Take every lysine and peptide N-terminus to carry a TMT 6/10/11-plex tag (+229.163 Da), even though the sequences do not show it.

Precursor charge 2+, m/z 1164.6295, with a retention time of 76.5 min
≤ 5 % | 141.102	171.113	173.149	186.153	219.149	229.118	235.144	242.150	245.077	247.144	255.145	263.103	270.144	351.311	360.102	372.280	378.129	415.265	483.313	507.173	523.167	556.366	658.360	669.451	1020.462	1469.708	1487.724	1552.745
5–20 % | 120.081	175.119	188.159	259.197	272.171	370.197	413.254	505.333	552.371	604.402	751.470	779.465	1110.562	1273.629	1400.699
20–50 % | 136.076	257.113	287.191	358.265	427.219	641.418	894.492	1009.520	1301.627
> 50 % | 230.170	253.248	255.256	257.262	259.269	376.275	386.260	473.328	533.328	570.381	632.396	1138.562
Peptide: GVFVFDDEYVSTVAPPK (prob. 99%)
Monoisotopic mass: 2327.2455 Da; Mass error: -0.4 ppm; Bond coverage: 15 of 16; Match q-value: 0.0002; Stretches of unproven order: T12-V13
Peak assignments:
  120.081 imm F
  136.076 imm Y
  171.113 internal VA
  219.149 internal VF-CO
  230.170 cleaved tag
  245.077 internal DE
  247.144 internal VF
  259.197 a1+
  263.103 internal FD
  287.191 b1+
  358.265 a2+
  360.102 internal DDE
  376.275 y1+
  378.129 internal FDD
  386.260 b2+
  473.328 y2+
  505.333 a3+
  507.173 internal FDDE
  523.167 internal DDEY
  533.328 b3+
  552.371 y3-H2O+
  570.381 y3+
  604.402 a4+
  632.396 b4+
  641.418 y4+
  751.470 a5+
  779.465 b5+
  894.492 b6+
  1009.520 b7+
  1110.562 a8+
  1138.562 b8+
  1273.629 a9+
  1301.627 b9+
  1400.699 b10+
  1469.708 b11-H2O+
  1487.724 b11+

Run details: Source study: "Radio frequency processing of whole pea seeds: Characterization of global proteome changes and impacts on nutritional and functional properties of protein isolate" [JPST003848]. Species of origin: Lathyrus oleraceus subsp. oleraceus. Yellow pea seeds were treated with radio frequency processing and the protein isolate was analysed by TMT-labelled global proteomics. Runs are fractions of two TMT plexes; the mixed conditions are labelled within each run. The sample: material: seed protein isolate. The proteins were cleaved with trypsin. MS/MS acquired on Q Exactive.